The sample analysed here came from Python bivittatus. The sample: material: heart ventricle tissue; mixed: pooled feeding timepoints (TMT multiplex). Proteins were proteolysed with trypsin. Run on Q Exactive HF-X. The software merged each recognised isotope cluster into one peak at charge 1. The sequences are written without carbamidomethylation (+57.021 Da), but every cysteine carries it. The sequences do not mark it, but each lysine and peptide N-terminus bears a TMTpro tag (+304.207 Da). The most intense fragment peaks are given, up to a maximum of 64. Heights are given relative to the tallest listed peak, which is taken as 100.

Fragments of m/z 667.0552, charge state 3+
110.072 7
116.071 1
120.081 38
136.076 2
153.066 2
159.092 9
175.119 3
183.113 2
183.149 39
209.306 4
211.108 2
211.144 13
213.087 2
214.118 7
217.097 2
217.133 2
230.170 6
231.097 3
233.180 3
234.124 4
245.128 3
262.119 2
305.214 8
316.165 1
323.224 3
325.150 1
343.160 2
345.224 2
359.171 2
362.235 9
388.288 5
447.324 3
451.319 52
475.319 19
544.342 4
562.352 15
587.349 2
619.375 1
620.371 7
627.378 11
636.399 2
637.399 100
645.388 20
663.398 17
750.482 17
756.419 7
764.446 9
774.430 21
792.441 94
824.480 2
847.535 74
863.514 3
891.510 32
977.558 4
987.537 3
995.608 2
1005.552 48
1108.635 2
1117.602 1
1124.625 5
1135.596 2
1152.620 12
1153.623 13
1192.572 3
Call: GISTEVNFPIWK 99%
Modified residues: only the fixed ones; Calculated monoisotopic mass: 1998.1435 Da; Precursor mass error: +0.1 ppm; Explained intensity: 90%; Bonds covered: 11 of 11; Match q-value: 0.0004; Species: Python bivittatus; Observed mass: 1998.144 Da
Peaks accounted for:
| m/z | ion |
|---|---|
| 120.081 | immonium F |
| 159.092 | immonium W |
| 183.149 | PI-CO internal |
| 211.144 | PI internal |
| 213.087 | TE-H2O internal |
| 214.118 | VN internal |
| 217.133 | FP-CO internal |
| 231.097 | TE internal |
| 234.124 | NF-CO internal |
| 245.128 | FP internal |
| 262.119 | NF internal |
| 305.214 | intact tag |
| 325.150 | EVN-H2O internal |
| 343.160 | EVN internal |
| 359.171 | NFP internal |
| 362.235 | b1 |
| 447.324 | a2 |
| 451.319 | y1 |
| 475.319 | b2 |
| 544.342 | b3-H2O |
| 562.352 | b3 |
| 620.371 | y2-NH3 |
| 637.399 | y2 |
| 645.388 | b4-H2O |
| 663.398 | b4 |
| 750.482 | y3 |
| 764.446 | a5 |
| 774.430 | b5-H2O |
| 792.441 | b5 |
| 847.535 | y4 |
| 863.514 | a6 |
| 891.510 | b6 |
| 977.558 | a7 |
| 987.537 | b7-H2O |
| 1005.552 | b7 |
| 1124.625 | a8 |
| 1135.596 | b8-NH3 |
| 1152.620 | b8 |
| 1153.623 | b8 iso1 |